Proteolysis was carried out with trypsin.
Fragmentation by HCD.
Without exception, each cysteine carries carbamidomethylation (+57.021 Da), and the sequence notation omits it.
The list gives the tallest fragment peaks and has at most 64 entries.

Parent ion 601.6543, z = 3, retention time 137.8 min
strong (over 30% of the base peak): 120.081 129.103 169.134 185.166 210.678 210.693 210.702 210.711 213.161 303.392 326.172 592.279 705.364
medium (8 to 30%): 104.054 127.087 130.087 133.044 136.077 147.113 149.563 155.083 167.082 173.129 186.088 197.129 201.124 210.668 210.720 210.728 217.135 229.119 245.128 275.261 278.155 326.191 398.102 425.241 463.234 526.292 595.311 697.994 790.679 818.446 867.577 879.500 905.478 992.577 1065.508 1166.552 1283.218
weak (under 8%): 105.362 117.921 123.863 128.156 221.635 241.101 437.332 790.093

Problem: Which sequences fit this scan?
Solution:
1. IVPVEVTCSLLENAMK (0.99)

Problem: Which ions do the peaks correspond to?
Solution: 185.166 (a2), 705.364 (y6), 326.172 (int(PVE)), 592.279 (y5), 129.103 (y1-H2O), 213.161 (b2), 425.241 (int(VPVE)), 905.478 (y8), 463.234 (y4), 1166.552 (y10), 818.446 (y7), 526.292 (int(PVEVT)), 1065.508 (y9), 133.044 (imm(C(cam))), 147.113 (y1), 104.054 (imm(M)), 130.087 (y1-NH3), 278.155 (y2)

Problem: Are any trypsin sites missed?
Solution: Zero missed sites.

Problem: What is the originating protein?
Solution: adenylate kinase (Cmpk, Q8IGD0), residues 173 to 188.

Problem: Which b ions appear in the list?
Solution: b2.